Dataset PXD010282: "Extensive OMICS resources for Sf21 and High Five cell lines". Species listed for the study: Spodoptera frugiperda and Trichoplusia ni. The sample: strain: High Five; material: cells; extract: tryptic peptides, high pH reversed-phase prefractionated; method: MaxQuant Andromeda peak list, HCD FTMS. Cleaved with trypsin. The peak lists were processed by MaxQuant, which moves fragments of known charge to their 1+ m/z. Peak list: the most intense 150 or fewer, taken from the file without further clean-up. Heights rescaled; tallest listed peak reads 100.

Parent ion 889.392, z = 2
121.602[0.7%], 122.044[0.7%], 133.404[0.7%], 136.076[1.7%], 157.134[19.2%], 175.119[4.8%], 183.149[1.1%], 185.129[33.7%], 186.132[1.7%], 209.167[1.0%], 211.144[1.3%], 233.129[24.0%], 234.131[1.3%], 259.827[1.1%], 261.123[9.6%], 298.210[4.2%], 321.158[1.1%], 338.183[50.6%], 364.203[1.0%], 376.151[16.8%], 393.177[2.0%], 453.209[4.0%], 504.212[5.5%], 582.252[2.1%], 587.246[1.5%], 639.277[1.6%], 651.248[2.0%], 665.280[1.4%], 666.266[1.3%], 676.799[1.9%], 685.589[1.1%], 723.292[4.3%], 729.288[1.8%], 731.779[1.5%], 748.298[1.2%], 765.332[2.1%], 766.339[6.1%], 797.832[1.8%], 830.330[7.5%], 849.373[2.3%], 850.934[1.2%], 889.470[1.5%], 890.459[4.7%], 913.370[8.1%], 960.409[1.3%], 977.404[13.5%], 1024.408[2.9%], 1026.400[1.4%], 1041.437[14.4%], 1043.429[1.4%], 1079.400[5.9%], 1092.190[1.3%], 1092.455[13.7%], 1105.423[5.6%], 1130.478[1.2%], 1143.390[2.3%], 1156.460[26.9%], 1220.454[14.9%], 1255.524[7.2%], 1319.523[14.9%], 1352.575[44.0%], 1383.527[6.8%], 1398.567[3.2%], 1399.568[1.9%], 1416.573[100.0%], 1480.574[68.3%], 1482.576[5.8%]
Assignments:
m/z 175.119: y1 +R
m/z 338.183: y2 +Y
m/z 453.209: y3 +D
m/z 582.252: y4 +E
m/z 729.288: y5 +M[Oxidation]
m/z 830.330: y6 +T
m/z 1105.423: y8 +QM[Oxidation]
m/z 1220.454: y9 +D
m/z 1383.527: y10 +Y
m/z 1480.574: y11 +P
m/z 185.129: b2 +AL
m/z 298.210: b3 +L
m/z 321.158: y2-17
m/z 766.339: y6-64
m/z 913.370: y7-64
m/z 1041.437: y8-64
m/z 1156.460: y9-64
m/z 1319.523: y10-64
m/z 1416.573: y11-64
m/z 731.779: y11-18(2+)
m/z 157.134: a2
m/z 376.151: internal PYD
m/z 504.212: internal PYDQ
m/z 651.248: internal PYDQM[Oxidation]
m/z 136.076: imm Y
m/z 186.132: b2 13C
Best candidate: ALLPYDQM[Oxidation]TM[Oxidation]EDYR - 99%
Modified residues: oxidation on M8 and oxidation on M10
Elemental formula: C76H116N18O27S2
Share of listed intensity explained: 70%
Cleavages seen: 11 of 13
Protein match: ATP synthase subunit d, mitochondrial (LOC113498054, A0A7E5W0A6)
Position in protein: 123-136
Organism: Trichoplusia ni
Precursor neutral mass: 1776.769 Da